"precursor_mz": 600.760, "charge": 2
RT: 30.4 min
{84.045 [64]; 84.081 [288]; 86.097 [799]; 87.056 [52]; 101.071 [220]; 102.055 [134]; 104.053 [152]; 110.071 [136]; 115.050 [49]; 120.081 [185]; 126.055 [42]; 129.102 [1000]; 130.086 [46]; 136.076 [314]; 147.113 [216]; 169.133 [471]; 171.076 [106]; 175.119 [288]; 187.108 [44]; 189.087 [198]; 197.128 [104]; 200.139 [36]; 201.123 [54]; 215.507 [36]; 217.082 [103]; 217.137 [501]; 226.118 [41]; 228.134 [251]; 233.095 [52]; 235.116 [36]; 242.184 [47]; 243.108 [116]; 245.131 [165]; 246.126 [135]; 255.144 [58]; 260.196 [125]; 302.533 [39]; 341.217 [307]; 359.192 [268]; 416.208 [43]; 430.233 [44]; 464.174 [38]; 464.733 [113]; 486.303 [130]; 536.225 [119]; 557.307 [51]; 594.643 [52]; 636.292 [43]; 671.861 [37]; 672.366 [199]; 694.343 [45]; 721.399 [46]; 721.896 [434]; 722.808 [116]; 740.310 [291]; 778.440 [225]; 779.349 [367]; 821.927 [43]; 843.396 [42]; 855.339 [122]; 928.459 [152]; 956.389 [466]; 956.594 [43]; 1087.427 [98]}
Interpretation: LMTDGFNSC(cam)R
Estimated probability: 50%
Competing matches: IMTDGFNSC(cam)R 50%
Leucine and isoleucine cannot be told apart here.
Precursor neutral mass: 1199.505 Da
Fragment ions under the best match:
{84.045 [64] (?); 84.081 [288] (?); 86.097 [799] (Imm-L/I); 87.056 [52] (Imm-N); 101.071 [220] (?); 102.055 [134] (?); 104.053 [152] (Imm-M); 110.071 [136] (?); 115.050 [49] (?); 120.081 [185] (Imm-F); 126.055 [42] (?); 129.102 [1000] (?); 130.086 [46] (?); 136.076 [314] (?); 147.113 [216] (?); 169.133 [471] (?); 171.076 [106] (?); 175.119 [288] (y1); 187.108 [44] (?); 189.087 [198] (?); 197.128 [104] (?); 200.139 [36] (?); 201.123 [54] (?); 215.507 [36] (?); 217.082 [103] (?); 217.137 [501] (a2); 226.118 [41] (?); 228.134 [251] (?); 233.095 [52] (?); 235.116 [36] (?); 242.184 [47] (?); 243.108 [116] (?); 245.131 [165] (b2); 246.126 [135] (?); 255.144 [58] (?); 260.196 [125] (?); 302.533 [39] (?); 341.217 [307] (?); 359.192 [268] (?); 416.208 [43] (?); 430.233 [44] (?); 464.174 [38] (?); 464.733 [113] (?); 486.303 [130] (?); 536.225 [119] (y4); 557.307 [51] (?); 594.643 [52] (?); 636.292 [43] (?); 671.861 [37] (?); 672.366 [199] (?); 694.343 [45] (?); 721.399 [46] (?); 721.896 [434] (?); 722.808 [116] (?); 740.310 [291] (y6); 778.440 [225] (?); 779.349 [367] (?); 821.927 [43] (?); 843.396 [42] (?); 855.339 [122] (y7); 928.459 [152] (?); 956.389 [466] (y8); 956.594 [43] (?); 1087.427 [98] (y9)}

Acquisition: Experimental condition: organism: Frankia alni; strain: ACN14a. Protein cleavage by trypsin. Data acquired on Q Exactive HF.